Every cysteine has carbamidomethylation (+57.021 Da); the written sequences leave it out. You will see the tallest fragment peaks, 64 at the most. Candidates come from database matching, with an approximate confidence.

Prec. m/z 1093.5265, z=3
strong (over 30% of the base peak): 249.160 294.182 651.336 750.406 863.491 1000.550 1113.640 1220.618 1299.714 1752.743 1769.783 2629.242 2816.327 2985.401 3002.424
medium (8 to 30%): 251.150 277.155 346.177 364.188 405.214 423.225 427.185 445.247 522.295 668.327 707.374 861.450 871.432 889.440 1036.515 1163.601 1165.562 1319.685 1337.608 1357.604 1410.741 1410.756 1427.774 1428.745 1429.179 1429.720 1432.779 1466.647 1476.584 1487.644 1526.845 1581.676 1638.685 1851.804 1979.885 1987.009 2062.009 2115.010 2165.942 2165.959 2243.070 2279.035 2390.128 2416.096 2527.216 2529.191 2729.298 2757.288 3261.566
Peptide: LYSVSTTHFEGDEDGNVQWLHLVEVEFK
ID confidence: confident, 99%
Mods: none
Precursor error: +0.3 ppm
Share of listed intensity explained: 78%
Cleavages seen: 23 of 27
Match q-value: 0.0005
From protein: Glutamate synthase (NADPH) small chain (gltB2, A0ABY3Z900)
Protein's organism: Streptomyces rimosus
Precursor neutral mass: 3277.558 Da
Order not shown by the fragments: L1-Y2, G11-D12, V23-E24, F27-K28
Marked peaks: y8 = 1000.550 | y2 = 294.182 | y10 = 1299.714 | y9 = 1113.640 | b16 = 1752.743 | b26 = 2985.401 | y7 = 863.491 | a2 = 249.160 | y6 = 750.406 | y24 = 2816.327 | b6 = 651.336 | y26 = 3002.424 | b22 = 2529.191 | b21 = 2416.096 | b10 = 1165.562 | b2 = 277.155 | b24 = 2757.288 | y4 = 522.295 | b17 = 1851.804 | y11 = 1427.774 | b3 = 364.188 | y20 = 2390.128 | b8 = 889.440 | b3-H2O = 346.177 | b9 = 1036.515 | y21 = 2527.216 | b14 = 1581.676 | y3-H2O = 405.214 | b20 = 2279.035 | y11-NH3 = 1410.741 | b12 = 1337.608 | y23 = 2729.298 | b18 = 1979.885 | y3 = 423.225 | y19 = 2243.070 | b8-H2O = 871.432 | y12 = 1526.845 | b13 = 1466.647 | b19 = 2165.942 | b4-H2O = 445.247 | int LH = 251.150 | b15 = 1638.685 | a8 = 861.450

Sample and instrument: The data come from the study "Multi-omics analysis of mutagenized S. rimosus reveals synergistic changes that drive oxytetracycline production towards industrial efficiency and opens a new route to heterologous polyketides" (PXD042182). Sample: Streptomyces rimosus subsp. rimosus. Recorded for this sample: material: cells. Protease used: trypsin. The experiment used Q Exactive HF as its mass spectrometer. The peak lists were processed by MaxQuant, which moves fragments of known charge to their 1+ m/z.